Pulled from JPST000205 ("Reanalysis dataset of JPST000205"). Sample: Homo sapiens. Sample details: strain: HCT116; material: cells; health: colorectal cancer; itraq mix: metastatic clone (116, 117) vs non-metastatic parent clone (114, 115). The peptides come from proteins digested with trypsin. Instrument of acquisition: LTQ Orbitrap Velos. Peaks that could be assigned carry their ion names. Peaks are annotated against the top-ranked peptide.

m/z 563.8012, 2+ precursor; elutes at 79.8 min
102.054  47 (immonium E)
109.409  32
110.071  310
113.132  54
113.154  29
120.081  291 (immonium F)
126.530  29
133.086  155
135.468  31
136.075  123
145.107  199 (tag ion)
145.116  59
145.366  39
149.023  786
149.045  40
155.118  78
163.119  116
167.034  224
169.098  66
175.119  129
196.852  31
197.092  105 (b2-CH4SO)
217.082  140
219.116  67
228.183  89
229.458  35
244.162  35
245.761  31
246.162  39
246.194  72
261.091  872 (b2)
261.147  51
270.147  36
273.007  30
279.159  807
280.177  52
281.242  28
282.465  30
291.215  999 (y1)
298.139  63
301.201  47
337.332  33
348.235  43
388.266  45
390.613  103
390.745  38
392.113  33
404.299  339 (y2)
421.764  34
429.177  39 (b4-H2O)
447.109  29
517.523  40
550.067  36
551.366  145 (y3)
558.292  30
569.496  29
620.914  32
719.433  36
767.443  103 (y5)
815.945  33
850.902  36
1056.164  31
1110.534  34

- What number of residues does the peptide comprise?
  Its length is 8 residues.

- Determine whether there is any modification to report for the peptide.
  Affirmative: acetylation on the N-terminus, oxidation on M2 and an iTRAQ 4-plex tag on K8.

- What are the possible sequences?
  (ac)-AM(ox)VSEFLK(itraq4) (near certain)

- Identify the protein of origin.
  Annexin A1 (ANXA1, P04083), residues 2 to 9.

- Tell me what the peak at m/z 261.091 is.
  That peak, m/z 261.091, is b2: the first 2 residues (AM), charge 1+.